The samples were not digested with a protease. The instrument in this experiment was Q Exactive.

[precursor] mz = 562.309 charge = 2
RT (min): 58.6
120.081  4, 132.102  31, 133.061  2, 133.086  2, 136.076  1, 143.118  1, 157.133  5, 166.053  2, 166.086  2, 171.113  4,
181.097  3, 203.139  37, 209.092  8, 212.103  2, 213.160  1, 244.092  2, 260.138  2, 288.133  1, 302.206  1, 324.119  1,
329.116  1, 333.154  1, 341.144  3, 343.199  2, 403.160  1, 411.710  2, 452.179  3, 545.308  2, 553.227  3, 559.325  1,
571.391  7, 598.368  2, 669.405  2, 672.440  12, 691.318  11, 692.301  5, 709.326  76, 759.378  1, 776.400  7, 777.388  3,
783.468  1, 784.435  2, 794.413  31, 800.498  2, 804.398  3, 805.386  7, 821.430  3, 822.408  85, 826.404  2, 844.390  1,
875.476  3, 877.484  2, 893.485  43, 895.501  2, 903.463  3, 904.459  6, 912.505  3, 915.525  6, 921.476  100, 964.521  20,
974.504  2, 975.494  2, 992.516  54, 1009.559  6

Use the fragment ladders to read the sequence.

The precursor at m/z 562.309, charge 2+, has a neutral mass of 1122.603 Da.

From the C-terminus, the y series, with water plus one proton (19.018) as its origin:
y1 132.102: +113.084 = L/I
y2 203.139: +71.037 = A
y3 302.206: +99.067 = V
y5 571.391: +269.185 = possibly L/I + R (order not shown)
y6 672.440: +101.049 = T
y7 800.498: +128.058 = Q
y8 915.525: +115.027 = D
The last y ion falls 208.09 short of MH+, which corresponds to possibly A + H (order not shown)

Series: b; read from: N-terminus; start: a proton (1.007):
b2 209.092: +208.085 = possibly A + H (order not shown)
b3 324.119: +115.027 = D
b4 452.179: +128.060 = Q
b5 553.227: +101.048 = T
b6 709.326: +156.099 = R
b7 822.408: +113.082 = L/I
b8 921.476: +99.068 = V
b9 992.516: +71.040 = A
From the last b ion up to MH+ less water: 113.08 = L/I

These singly charged ions give only part of the sequence: [208.085]DQTRLVAL. Any L could be I.

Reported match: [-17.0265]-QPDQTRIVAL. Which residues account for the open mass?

208.085 = [-17.0265]-QP (calculated 208.085)
Its calculated mass is 1122.603 Da, and the precursor gives 1122.603.

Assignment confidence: 99%
Ion assignments: 132.10: y1 | 143.12: VA-28 internal | 171.11: VA internal | 181.10: a2 | 203.14: y2 | 209.09: b2 | 213.16: IV internal | 244.09: DQ internal | 302.21: y3 | 324.12: b3 | 341.14: PDQ internal | 411.71: b7^2 | 452.18: b4 | 553.23: b5 | 571.39: y5 | 672.44: y6 | 691.32: b6-18 | 692.30: b6-17 | 709.33: b6 | 783.47: y7-17 | 794.41: a7 | 800.50: y7 | 804.40: b7-18 | 805.39: b7-17 | 822.41: b7 | 893.49: a8 | 903.46: b8-18 | 904.46: b8-17 | 915.53: y8 | 921.48: b8 | 964.52: a9 | 974.50: b9-18 | 975.49: b9-17 | 992.52: b9